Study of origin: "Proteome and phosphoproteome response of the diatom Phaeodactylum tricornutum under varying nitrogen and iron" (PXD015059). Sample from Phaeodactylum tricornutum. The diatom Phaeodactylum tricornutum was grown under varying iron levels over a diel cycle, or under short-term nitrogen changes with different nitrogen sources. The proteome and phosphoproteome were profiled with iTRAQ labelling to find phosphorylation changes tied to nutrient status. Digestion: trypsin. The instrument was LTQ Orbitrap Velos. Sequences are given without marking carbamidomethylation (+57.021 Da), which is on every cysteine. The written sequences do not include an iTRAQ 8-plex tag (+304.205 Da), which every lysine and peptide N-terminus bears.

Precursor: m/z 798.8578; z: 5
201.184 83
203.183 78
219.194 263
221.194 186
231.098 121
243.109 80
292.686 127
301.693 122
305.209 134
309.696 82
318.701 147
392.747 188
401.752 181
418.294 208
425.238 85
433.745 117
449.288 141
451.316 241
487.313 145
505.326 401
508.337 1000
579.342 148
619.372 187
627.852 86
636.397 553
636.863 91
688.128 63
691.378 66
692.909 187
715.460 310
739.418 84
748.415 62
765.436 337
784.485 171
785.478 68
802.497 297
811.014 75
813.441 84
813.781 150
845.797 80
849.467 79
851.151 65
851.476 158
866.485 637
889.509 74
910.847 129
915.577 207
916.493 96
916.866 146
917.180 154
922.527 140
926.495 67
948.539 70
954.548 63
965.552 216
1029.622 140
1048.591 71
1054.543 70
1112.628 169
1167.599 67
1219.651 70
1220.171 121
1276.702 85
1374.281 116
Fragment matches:
mz,ion
231.098,internal-TE
243.109,internal-NQ
305.209,cleaved tag
318.701,y3++
418.294,b1+
433.745,y5++
451.316,y1+
487.313,b2-H2O+
505.326,b2+
508.337,y2+
619.372,y3-NH3+
636.397,y3+
715.460,b4+
748.415,y4-NH3+
765.436,y4+
784.485,b5-H2O+
802.497,b5+
866.485,y5+
915.577,b6+
948.539,y14++
965.552,y6+
1029.622,b7+
1112.628,y7+
1374.281,b19-H2O++
Putative peptide: LSPISLNQNIDYKDIDLLTLFVTEQGK
Posterior probability: 0.99
Other possibilities: none in contention
Modifications: only the fixed ones | Theoretical neutral mass: 3989.2493 Da | Intensity explained: 58% | Bond coverage: 14 of 26 | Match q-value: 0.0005 | Source protein: Small ribosomal subunit protein bS18c (rps18, A0T0D4) | Residues: 8-34 | Species: Phaeodactylum tricornutum | Measured neutral mass: 3989.253 Da